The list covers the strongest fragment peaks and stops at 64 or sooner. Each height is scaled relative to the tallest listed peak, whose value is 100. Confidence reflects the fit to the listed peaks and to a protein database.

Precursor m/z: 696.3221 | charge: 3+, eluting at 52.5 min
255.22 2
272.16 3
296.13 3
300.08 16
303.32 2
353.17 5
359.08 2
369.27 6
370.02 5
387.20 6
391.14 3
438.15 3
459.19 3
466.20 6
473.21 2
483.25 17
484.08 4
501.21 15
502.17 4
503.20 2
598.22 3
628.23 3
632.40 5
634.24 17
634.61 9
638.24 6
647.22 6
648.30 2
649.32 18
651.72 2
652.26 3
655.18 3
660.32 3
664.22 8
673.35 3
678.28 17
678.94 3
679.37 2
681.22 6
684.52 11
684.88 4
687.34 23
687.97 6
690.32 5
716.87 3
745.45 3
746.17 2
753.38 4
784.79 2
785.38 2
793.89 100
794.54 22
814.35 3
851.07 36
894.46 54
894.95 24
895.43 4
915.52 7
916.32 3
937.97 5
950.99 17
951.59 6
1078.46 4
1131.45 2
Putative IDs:
* DALSNPGASGNEADQLDEKR	99%
PTMs: none
Elemental formula: C83H135N27O36
Intensity explained: 53%
Bonds covered: 8 of 19
Interpreted peaks: y15(2+) at 793.89 | y17(2+) at 894.46 | y16(2+) at 851.07 | b5-18 at 483.25 | y18(3+) at 634.24 | y18(2+) at 950.99 | b3 at 300.08 | b5 at 501.21 | b4 at 387.20 | b5-18 M+1 at 484.08 | b5 M+1 at 502.17 | a3 at 272.16 | y5 at 660.32 | y14(2+) at 745.45 | b6 at 598.22 | y13(2+) at 716.87 | b7 at 655.18 | y2 at 303.32

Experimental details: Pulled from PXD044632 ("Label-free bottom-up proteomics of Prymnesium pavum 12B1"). The sample derives from Prymnesium parvum. The sample: strain: 12B1; material: lyophilized cell pellet; extract: tryptic peptides (urea/SDS lysate). Enzyme used for proteolysis: trypsin. Instrument: Orbitrap Fusion; fragmentation: CID. MS2 resolution: low (0.5 m/z tolerance).